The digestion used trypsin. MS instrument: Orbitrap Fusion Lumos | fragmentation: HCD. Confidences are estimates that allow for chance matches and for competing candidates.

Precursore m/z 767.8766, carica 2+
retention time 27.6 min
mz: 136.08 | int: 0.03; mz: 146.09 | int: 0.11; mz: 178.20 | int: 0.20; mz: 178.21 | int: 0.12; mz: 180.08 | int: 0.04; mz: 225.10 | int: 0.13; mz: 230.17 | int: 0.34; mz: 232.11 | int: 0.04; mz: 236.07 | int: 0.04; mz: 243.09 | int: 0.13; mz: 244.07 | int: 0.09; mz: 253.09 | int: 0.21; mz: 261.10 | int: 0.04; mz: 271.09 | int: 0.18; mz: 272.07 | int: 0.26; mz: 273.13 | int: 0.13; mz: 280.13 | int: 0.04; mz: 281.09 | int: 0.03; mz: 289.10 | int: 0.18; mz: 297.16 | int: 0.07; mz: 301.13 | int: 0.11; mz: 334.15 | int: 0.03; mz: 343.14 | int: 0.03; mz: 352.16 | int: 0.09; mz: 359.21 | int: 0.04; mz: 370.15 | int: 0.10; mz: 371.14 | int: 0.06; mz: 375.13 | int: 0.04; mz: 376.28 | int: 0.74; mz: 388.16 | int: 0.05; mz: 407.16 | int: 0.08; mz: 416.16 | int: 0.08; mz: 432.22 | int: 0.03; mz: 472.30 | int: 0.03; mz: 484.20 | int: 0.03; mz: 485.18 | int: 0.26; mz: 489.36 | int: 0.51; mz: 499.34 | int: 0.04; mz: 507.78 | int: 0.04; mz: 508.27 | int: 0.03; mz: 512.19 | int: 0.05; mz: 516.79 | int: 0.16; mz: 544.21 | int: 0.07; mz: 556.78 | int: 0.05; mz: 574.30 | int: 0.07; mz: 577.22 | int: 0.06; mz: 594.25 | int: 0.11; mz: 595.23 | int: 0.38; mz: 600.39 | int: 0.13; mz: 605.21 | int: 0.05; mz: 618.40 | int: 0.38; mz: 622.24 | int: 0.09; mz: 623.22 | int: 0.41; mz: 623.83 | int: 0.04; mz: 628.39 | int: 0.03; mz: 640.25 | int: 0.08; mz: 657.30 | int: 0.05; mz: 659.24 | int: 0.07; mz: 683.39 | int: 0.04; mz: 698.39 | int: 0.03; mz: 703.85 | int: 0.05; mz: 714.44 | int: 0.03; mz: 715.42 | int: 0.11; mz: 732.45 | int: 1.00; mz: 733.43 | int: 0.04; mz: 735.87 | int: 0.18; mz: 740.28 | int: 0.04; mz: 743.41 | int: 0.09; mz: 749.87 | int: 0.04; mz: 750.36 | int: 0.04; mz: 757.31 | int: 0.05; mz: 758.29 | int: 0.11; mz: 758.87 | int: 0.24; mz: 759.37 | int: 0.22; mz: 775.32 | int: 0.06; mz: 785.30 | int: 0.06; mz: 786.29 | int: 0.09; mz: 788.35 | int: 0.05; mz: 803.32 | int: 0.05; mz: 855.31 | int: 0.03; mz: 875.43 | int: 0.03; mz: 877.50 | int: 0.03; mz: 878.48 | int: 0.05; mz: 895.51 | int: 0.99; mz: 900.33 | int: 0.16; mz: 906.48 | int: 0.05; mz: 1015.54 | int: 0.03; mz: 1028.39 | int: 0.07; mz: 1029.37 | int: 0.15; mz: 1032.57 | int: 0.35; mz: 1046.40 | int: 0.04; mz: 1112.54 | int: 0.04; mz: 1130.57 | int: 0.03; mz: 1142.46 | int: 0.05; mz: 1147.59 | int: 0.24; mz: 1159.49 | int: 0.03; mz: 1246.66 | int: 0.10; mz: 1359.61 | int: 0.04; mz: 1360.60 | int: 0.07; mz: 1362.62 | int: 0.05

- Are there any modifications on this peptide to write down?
  Yes, this peptide carries carbamidomethylation on C2 and a TMT 6/10/11-plex tag on K10.

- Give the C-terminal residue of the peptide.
  That is lysine (K).

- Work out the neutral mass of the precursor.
  That works out to 1533.739 Da: (m/z − 1.00728) × 2.

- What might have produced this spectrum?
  {"QC(cam)VDHYNEIK(tmt)": "99%"}

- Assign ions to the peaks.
  136.08 -> imm(Y); 225.10 -> int. DH-CO; 230.17 -> cleaved tag; 253.09 -> int. DH; 261.10 -> a2+; 271.09 -> b2-H2O+; 272.07 -> b2-NH3+; 273.13 -> int. HY-CO; 289.10 -> b2+; 301.13 -> int. HY; 352.16 -> int. VDH; 370.15 -> b3-H2O+; 371.14 -> b3-NH3+; 375.13 -> int. C(cam)VD; 376.28 -> y1+; 388.16 -> b3+; 407.16 -> int. YNE; 416.16 -> int. DHY; 485.18 -> b4-H2O+; 489.36 -> y2+; 507.78 -> y6-H2O++; 508.27 -> y6-NH3++; 512.19 -> int. C(cam)VDH; 516.79 -> y6++; 544.21 -> int. HYNE; 574.30 -> y7++; 600.39 -> y3-H2O+; 618.40 -> y3+; 622.24 -> b5-H2O+; 623.22 -> b5-NH3+; 623.83 -> y8++; 640.25 -> b5+; 703.85 -> y9++; 714.44 -> y4-H2O+; 715.42 -> y4-NH3+; 732.45 -> y4+; 758.87 -> prec-H2O++; 759.37 -> prec-NH3++; 775.32 -> a6+; 785.30 -> b6-H2O+; 786.29 -> b6-NH3+; 803.32 -> b6+; 877.50 -> y5-H2O+; 878.48 -> y5-NH3+; 895.51 -> y5+; 900.33 -> b7-NH3+; 1015.54 -> y6-NH3+; 1028.39 -> b8-H2O+; 1029.37 -> b8-NH3+; 1032.57 -> y6+; 1046.40 -> b8+; 1130.57 -> y7-NH3+; 1142.46 -> b9-NH3+; 1147.59 -> y7+; 1159.49 -> b9+; 1246.66 -> y8+